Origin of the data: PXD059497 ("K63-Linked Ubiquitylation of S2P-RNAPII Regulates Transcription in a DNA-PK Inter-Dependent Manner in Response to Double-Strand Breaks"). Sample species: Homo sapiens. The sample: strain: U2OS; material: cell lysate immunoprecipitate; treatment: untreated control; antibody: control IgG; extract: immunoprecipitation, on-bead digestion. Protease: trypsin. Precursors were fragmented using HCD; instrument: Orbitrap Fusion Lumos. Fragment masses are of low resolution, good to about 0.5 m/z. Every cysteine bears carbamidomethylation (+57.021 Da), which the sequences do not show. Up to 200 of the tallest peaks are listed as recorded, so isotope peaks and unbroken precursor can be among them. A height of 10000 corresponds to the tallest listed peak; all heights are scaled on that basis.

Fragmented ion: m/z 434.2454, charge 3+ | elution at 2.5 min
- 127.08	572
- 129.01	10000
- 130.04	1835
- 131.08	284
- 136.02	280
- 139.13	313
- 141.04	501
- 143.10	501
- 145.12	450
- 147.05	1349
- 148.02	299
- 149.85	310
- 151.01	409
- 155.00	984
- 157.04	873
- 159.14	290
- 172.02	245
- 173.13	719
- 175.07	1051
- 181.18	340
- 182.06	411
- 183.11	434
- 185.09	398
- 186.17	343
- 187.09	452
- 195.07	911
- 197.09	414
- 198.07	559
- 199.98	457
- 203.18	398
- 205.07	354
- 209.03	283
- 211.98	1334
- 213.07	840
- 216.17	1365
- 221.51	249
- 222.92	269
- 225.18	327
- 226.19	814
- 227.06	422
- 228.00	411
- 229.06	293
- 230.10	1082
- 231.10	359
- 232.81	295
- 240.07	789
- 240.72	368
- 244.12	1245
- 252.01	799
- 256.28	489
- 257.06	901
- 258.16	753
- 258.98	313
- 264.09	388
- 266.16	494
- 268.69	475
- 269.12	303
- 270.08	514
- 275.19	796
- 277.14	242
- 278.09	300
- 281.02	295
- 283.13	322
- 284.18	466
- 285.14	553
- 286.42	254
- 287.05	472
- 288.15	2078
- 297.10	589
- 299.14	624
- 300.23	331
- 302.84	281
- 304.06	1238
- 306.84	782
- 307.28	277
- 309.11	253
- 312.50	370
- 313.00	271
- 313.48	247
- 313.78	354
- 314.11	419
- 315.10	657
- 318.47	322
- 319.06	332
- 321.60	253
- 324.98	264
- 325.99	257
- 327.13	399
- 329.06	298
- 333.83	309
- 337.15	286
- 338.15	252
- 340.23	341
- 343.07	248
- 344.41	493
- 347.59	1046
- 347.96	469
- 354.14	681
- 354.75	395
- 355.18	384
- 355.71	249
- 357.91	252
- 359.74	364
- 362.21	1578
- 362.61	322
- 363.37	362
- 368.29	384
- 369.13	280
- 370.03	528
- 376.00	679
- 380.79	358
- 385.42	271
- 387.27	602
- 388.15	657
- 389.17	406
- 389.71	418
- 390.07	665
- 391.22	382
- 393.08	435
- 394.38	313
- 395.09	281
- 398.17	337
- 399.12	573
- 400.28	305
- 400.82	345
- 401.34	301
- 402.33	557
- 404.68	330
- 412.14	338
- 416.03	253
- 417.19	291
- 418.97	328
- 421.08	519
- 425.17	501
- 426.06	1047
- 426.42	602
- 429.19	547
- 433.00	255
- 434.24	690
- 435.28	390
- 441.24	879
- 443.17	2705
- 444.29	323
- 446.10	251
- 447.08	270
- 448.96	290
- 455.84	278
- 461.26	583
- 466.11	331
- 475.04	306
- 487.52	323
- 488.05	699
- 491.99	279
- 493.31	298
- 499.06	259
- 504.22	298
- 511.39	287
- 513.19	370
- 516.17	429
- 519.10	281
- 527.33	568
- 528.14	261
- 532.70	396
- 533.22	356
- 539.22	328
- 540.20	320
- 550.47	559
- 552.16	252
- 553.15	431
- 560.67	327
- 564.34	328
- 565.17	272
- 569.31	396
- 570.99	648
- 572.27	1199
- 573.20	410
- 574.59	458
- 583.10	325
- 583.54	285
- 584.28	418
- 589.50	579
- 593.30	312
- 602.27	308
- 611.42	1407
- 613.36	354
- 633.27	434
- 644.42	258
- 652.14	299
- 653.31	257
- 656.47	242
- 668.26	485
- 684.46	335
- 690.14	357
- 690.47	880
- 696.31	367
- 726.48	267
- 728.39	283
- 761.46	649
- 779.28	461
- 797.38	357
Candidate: KQEGPATQVSKK
Match confidence: very strong
Runners-up: none found
Modified residues: none
Precursor error: -0.2 ppm
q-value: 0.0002
Source protein: Treacle protein (TCOF1, Q13428)
Residues: 1054-1065
Observed mass: 1299.714 Da
Residues the ladder does not order: K1-Q2, E3-G4, T7-V9
Peaks accounted for: [(147.05, "y1"), (275.19, "y2"), (362.21, "y3"), (690.47, "y6"), (761.46, "y7"), (257.06, "b2"), (443.17, "b4"), (611.42, "b6"), (572.27, "y5-NH3"), (129.01, "b2++ or y1-H2O"), (573.20, "y5-NH3 isotope")]